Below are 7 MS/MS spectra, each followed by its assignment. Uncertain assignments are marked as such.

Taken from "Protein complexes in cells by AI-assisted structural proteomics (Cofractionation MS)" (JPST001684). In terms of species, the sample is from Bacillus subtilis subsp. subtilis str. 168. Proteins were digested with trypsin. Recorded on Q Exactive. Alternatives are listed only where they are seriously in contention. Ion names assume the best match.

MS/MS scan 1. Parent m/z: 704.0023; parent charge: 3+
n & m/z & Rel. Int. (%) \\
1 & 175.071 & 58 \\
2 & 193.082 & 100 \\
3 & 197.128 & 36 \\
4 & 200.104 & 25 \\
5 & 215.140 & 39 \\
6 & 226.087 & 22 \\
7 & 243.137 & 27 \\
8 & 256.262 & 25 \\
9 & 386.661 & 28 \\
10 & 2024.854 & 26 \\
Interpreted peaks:
| m/z | ion |
|---|---|
| 193.082 | y2 |
| 175.071 | y2-H2O |
| 215.140 | a2 |
| 243.137 | b2 |
| 200.104 | internal AQ |
Rank 1: EIESTLQDEADRFAQALSS - 0.60

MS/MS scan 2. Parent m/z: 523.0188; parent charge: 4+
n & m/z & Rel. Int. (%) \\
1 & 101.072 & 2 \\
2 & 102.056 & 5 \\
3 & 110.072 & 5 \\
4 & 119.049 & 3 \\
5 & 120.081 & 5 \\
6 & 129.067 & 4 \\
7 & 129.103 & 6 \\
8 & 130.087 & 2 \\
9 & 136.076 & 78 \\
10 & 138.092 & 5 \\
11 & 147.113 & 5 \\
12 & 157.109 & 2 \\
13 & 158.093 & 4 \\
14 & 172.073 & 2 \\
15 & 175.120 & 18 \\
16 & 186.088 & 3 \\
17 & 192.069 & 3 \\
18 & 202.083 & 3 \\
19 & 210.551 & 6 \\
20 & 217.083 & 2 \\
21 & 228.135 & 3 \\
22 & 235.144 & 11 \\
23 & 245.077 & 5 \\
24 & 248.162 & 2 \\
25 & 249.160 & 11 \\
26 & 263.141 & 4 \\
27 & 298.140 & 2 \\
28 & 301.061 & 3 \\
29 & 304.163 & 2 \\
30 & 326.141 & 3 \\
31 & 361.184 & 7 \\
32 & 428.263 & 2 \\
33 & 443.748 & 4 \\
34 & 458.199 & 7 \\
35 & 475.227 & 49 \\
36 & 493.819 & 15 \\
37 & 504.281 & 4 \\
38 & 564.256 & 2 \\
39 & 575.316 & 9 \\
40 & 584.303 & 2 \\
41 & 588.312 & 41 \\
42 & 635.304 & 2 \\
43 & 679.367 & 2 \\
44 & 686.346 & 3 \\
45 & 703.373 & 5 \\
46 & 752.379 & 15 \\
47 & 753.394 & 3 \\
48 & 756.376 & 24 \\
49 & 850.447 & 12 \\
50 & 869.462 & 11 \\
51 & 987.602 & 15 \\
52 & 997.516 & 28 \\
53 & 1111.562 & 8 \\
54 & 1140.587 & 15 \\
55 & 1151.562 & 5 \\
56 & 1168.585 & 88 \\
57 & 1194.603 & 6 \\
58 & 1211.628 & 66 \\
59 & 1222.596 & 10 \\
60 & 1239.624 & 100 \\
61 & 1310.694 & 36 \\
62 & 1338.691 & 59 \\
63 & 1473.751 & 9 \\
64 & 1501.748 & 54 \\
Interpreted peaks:
| m/z | ion |
|---|---|
| 1239.624 | b11 |
| 1168.585 | b10 |
| 136.076 | immonium Y |
| 1211.628 | a11 |
| 1338.691 | b12 |
| 1501.748 | b13 |
| 475.227 | y4 |
| 588.312 | y5 |
| 1310.694 | a12 |
| 997.516 | b8 |
| 756.376 | b6 |
| 175.120 | y1 |
| 1140.587 | a10 |
| 850.447 | y7 |
| 235.144 | internal VY-CO |
| 869.462 | b7 |
| 1222.596 | b11-NH3 |
| 1473.751 | a13 |
| 1111.562 | b9 |
| 361.184 | y3 |
| 458.199 | y4-NH3 |
| 1151.562 | b10-NH3 |
| 245.077 | internal ED |
| 102.056 | immonium E |
| 158.093 | y1-NH3 |
| 129.067 | internal GA |
| 263.141 | internal VY |
| 228.135 | internal IN |
| 304.163 | y2 |
| 101.072 | immonium Q |
| 172.073 | internal NG |
| 217.083 | internal ED-CO |
| 157.109 | y1-H2O |
Rank 1: RQAREDIQNGAVYINGER - 0.99
Formula: C86H141N31O30; Calculated monoisotopic mass: 2088.0461 Da; Mass error: +0.0 ppm; Matched intensity: 83%; Organism: Bacillus subtilis; Order not fixed by the main ion series: R1-D6

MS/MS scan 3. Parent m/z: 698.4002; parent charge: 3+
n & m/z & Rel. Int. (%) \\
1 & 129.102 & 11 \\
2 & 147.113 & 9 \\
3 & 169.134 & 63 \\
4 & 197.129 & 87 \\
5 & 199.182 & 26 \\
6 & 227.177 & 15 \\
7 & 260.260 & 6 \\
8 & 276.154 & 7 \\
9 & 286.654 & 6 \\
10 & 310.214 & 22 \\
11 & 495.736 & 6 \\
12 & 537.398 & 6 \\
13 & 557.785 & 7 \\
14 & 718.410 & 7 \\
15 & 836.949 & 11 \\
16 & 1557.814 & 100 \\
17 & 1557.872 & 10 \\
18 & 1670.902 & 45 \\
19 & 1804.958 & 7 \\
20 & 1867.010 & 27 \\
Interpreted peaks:
| m/z | ion |
|---|---|
| 1557.814 | y14 |
| 197.129 | internal PV |
| 169.134 | internal PV-CO |
| 1670.902 | y15 |
| 1867.010 | y17 |
| 199.182 | a2 |
| 310.214 | internal LPV |
| 227.177 | b2 |
| 129.102 | y1-H2O |
| 147.113 | y1 |
| 276.154 | y2 |
Rank 1: ILPVLPDDLIERATASLEK - 0.90
Formula: C94H161N23O30; Calculated monoisotopic mass: 2092.1780 Da; Mass error: +0.4 ppm; Matched intensity: 86%; Organism: Bacillus subtilis; Order not fixed by the main ion series: P3-V4, P6-L17

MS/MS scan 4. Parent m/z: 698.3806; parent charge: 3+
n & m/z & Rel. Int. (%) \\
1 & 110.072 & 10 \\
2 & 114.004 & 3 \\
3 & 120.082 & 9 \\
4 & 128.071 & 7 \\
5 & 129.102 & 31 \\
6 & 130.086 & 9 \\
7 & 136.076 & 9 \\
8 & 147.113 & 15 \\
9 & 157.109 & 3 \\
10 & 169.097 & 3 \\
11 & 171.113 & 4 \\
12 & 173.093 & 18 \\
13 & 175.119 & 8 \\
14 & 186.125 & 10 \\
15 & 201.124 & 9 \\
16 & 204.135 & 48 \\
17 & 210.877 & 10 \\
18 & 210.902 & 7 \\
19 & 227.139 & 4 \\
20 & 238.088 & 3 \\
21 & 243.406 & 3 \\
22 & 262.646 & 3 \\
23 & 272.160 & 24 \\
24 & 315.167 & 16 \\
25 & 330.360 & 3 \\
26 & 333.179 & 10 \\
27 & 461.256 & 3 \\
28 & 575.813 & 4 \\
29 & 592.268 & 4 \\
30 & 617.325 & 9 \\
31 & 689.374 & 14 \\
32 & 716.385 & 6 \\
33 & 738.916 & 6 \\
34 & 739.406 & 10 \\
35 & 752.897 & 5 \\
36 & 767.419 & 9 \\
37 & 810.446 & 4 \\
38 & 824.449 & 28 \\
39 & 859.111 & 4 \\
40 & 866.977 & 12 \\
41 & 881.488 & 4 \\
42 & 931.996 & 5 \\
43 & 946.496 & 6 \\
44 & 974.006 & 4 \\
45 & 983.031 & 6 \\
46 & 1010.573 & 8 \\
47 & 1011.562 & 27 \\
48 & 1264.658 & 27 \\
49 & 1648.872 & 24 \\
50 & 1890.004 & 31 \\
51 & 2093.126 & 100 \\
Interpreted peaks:
| m/z | ion |
|---|---|
| 2093.126 | prec |
| 204.135 | y2 |
| 129.102 | y1-H2O |
| 1890.004 | b17 |
| 824.449 | b15++ |
| 1264.658 | b11 |
| 315.167 | y3-H2O |
| 147.113 | y1 |
| 689.374 | b12++ |
| 333.179 | y3 |
| 186.125 | y2-H2O |
| 767.419 | b14++ |
| 130.086 | y1-NH3 |
| 617.325 | y6 |
| 738.916 | b13++ |
| 716.385 | y7 |
| 974.006 | b18++ |
| 575.813 | b10++ |
Rank 1: RPRPNVAEVMNIVGNIEGK - 0.99
Formula: C89H153N29O27S; Calculated monoisotopic mass: 2092.1211 Da; Mass error: -0.6 ppm; Matched intensity: 59%; Organism: Bacillus subtilis; Order not fixed by the main ion series: R1-M10

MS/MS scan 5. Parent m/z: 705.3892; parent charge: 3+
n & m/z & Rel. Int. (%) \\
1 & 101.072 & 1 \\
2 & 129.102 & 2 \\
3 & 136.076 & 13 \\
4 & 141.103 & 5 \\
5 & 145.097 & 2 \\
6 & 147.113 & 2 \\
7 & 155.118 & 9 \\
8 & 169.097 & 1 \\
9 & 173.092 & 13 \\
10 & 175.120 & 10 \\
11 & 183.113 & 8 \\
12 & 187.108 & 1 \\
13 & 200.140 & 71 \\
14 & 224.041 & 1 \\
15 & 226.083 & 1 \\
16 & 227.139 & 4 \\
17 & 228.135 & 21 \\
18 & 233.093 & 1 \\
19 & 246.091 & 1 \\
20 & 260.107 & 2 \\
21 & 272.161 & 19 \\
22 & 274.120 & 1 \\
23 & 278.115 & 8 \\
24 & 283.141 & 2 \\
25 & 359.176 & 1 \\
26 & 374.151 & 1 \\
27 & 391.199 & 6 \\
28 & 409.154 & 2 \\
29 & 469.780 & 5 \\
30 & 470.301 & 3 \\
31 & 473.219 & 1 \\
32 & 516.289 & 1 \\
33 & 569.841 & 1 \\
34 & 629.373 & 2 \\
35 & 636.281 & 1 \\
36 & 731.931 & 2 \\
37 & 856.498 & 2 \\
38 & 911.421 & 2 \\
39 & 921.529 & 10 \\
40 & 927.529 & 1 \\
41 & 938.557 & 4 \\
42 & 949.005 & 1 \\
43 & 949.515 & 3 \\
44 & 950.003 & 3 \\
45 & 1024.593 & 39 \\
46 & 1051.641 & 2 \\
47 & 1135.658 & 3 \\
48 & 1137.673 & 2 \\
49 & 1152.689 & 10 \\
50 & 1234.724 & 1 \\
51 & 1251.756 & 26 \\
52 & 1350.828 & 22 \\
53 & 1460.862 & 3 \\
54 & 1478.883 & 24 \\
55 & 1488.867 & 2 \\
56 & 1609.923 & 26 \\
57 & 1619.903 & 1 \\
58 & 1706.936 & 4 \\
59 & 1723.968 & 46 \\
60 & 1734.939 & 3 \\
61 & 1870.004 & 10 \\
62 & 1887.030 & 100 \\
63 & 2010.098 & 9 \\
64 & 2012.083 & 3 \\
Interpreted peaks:
| m/z | ion |
|---|---|
| 1887.030 | y16 |
| 200.140 | a2 |
| 1723.968 | y15 |
| 1251.756 | y11 |
| 1609.923 | y14 |
| 1478.883 | y13 |
| 1350.828 | y12 |
| 228.135 | b2 |
| 136.076 | immonium Y |
| 1152.689 | y10 |
| 921.529 | y8-NH3 |
| 1870.004 | y16-NH3 |
| 175.120 | y1 |
| 278.115 | internal YN |
| 391.199 | b3 |
| 469.780 | y8++ |
| 1706.936 | y15-NH3 |
| 938.557 | y8 |
| 1460.862 | y13-H2O |
| 1135.658 | y10-NH3 |
| 260.107 | internal MQ |
| 1051.641 | y9 |
| 409.154 | internal YNM |
| 374.151 | internal NMQ |
| 101.072 | immonium Q |
| 1234.724 | y11-NH3 |
| 636.281 | b5 |
| 246.091 | internal NM |
| 473.219 | internal NMQV |
| 359.176 | internal MQV |
Rank 1: NIYNMQVVTIPTNRPVVR - 0.99
Formula: C93H156N28O26S; Calculated monoisotopic mass: 2113.1466 Da; Mass error: -0.4 ppm; Matched intensity: 74%; Organism: Bacillus subtilis; Order not fixed by the main ion series: N1-I2, P11-V17

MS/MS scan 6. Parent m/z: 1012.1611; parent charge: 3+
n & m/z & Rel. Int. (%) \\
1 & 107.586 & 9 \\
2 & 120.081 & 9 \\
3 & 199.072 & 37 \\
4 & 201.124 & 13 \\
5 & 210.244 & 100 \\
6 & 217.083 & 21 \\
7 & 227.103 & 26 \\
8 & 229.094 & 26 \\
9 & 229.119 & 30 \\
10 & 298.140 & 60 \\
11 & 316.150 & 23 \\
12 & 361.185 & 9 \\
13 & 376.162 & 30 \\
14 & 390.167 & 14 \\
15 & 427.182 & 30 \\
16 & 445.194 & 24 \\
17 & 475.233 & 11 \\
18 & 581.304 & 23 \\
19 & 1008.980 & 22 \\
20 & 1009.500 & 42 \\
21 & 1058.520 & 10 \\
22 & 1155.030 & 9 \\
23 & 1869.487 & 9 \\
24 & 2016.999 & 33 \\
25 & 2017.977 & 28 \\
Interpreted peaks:
| m/z | ion |
|---|---|
| 298.140 | b3-H2O |
| 199.072 | b2-H2O |
| 2016.999 | y17 |
| 229.119 | internal VE |
| 427.182 | b4-H2O |
| 376.162 | internal NNF |
| 227.103 | internal PE |
| 229.094 | internal NN |
| 445.194 | b4 |
| 581.304 | y5 |
| 316.150 | b3 |
| 1008.980 | y17++ |
| 217.083 | b2 |
| 390.167 | internal PEY |
| 201.124 | internal VE-CO |
| 475.233 | internal VNNF |
| 1058.520 | y18++ |
| 120.081 | immonium F |
| 361.185 | internal NFV |
Rank 1: ESVEVNNFVPEYLTFDAEKLEGTFTR - 0.60

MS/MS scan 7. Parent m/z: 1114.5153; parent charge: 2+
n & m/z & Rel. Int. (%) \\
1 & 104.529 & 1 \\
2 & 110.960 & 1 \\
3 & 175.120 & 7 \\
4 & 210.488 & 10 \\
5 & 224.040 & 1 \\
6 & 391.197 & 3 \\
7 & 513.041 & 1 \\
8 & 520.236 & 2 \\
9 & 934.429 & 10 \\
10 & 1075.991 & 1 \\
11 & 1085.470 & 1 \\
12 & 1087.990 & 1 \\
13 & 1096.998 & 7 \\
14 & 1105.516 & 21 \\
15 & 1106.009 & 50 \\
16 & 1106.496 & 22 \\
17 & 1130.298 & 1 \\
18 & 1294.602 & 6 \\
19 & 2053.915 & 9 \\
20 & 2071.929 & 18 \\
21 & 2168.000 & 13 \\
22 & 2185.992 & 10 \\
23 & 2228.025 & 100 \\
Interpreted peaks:
| m/z | ion |
|---|---|
| 2228.025 | prec |
| 1106.009 | prec-NH3++ |
| 1105.516 | prec-H2O++ |
| 2071.929 | y17 |
| 934.429 | b8 |
| 2053.915 | b17 |
| 175.120 | y1 |
| 1294.602 | y10 |
| 391.197 | y3 |
| 520.236 | y4 |
Rank 1: RLAEEYGDRFVNEEESER - 0.90
Formula: C93H142N28O36; Calculated monoisotopic mass: 2227.0142 Da; Mass error: +0.8 ppm; Matched intensity: 76%; Organism: Bacillus subtilis; Order not fixed by the main ion series: L2-D8, R9-E14, S16-E17